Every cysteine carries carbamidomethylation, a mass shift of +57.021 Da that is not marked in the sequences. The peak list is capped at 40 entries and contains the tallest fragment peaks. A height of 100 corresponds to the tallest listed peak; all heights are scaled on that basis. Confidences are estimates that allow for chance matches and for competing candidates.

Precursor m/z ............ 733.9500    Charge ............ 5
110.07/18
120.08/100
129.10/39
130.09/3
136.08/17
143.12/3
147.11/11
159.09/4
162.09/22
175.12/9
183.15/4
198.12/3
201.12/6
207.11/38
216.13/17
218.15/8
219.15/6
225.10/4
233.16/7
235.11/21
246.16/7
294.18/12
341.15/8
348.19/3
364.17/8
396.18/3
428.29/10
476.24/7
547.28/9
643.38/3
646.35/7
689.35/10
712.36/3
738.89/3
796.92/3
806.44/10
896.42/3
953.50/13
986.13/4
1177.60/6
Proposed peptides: {"FSFLSKPVDENHQQDGDEDSLVSHFYTNPIAK with an M+1 precursor": "90%"}
Modified residues: none
Molecular formula: C163H238N42O55
Backbone bonds with an ion: 9 of 31
Source protein: Nuclear pore complex protein Nup98-Nup96 (NUP98, P52948)
Species: Homo sapiens
Precursor neutral mass: 3664.714 Da (M+1 peak)
Order taken from the database: F1-S2, F3-D19, S20-V22, S23-H24, T27-N28, P29-I30
Peak assignments:
y1	147.11
y2	218.15
y4	428.29
y6	643.38
y7	806.44
y8	953.50
y10	1177.60
y13^2	738.89
b2	235.11
y1-18	129.10
y1-17	130.09
y2-17	201.12
b3-18	364.17
a2	207.11
internal SK-18	198.12
internal SK	216.13
internal SH	225.10
internal SFL	348.19
imm(H)	110.07
imm(F)	120.08
imm(Y)	136.08

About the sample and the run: Sample organism: Homo sapiens. The proteins had been digested by trypsin. Precursors were fragmented using HCD.